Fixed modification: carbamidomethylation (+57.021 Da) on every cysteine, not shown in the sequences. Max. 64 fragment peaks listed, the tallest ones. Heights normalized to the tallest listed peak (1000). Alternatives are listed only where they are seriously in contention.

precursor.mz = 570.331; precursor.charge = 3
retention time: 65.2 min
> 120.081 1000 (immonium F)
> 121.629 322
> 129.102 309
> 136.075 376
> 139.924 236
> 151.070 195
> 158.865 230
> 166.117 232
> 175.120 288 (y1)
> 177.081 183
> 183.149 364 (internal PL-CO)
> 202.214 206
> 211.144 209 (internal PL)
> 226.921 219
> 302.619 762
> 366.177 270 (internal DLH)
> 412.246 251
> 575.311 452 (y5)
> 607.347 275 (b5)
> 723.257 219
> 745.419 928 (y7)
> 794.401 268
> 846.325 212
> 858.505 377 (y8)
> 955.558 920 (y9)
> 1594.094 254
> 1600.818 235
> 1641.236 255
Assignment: KIDLHFPLGLEVTAR (fairly confident, 90%)
Mods: none; Monoisotopic mass: 1707.9672 Da; Bonds covered: 6 of 14; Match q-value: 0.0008; Protein: DUF6699 domain-containing protein (ASPBRDRAFT_122521, A0A1L9UR25); Position in protein: 90-104; Protein's organism: Aspergillus brasiliensis; Residues whose order the peaks leave open: K1-H5, G9-L10, E11-A14

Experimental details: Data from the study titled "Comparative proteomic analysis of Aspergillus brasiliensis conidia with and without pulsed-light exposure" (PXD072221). The sample was obtained from Aspergillus brasiliensis CBS 101740. Sample details: strain: CBS 101740; material: conidia; treatment: untreated control; dose: 0 J/cm2. The enzyme used for digestion was trypsin. Instrument | Q Exactive HF.